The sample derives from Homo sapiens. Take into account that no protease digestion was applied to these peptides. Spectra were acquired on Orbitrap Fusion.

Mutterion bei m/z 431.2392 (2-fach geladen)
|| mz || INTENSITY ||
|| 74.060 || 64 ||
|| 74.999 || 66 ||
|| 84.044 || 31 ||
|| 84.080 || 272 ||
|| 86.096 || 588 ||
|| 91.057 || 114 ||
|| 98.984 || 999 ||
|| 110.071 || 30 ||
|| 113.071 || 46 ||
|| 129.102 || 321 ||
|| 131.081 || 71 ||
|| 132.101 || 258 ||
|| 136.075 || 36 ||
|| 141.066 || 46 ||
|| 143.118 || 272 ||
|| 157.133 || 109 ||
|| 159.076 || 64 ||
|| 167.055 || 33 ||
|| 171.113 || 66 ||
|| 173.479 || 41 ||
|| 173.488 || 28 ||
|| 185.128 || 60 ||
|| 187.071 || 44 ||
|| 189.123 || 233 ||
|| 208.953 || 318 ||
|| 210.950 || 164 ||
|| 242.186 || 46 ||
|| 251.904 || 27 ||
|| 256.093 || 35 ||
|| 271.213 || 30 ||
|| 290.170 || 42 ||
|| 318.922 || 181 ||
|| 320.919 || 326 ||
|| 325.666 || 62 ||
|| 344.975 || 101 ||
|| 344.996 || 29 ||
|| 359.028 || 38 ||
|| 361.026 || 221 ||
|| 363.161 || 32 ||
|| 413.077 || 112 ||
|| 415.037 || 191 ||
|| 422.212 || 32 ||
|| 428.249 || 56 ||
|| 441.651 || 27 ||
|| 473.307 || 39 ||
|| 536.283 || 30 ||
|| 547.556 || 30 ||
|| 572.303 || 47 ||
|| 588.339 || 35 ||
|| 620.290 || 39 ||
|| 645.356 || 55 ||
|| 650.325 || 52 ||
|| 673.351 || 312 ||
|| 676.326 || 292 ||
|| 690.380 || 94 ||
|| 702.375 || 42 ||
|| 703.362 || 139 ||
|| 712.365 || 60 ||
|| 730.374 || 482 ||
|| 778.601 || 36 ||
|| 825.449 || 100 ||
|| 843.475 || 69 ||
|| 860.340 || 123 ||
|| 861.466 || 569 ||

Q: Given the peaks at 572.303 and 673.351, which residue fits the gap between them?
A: Observed difference: 101.048. Matching residue: threonine (T). Residue mass: 101.048.

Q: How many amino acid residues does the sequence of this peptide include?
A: Peptide length = 9 residues.

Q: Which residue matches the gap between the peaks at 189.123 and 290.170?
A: That is a gap of 101.047, so it matches threonine (T) (residue mass 101.048).

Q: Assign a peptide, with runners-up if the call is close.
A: KIGEGSTGI (prob. 99%)

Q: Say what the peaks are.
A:
| m/z | ion |
|---|---|
| 74.06 | Imm-T |
| 84.04 | Imm-E-H2O |
| 84.08 | Imm-K-NH3 |
| 86.10 | Imm-L/I |
| 132.10 | y1 |
| 171.11 | y2-H2O |
| 189.12 | y2 |
| 242.19 | b2 |
| 271.21 | a3 |
| 290.17 | y3 |
| 428.25 | b4 |
| 572.30 | b6 |
| 620.29 | y7 |
| 645.36 | a7 |
| 673.35 | b7 |
| 702.38 | a8 |
| 712.37 | b8-H2O |
| 730.37 | b8 |
| 861.47 | p |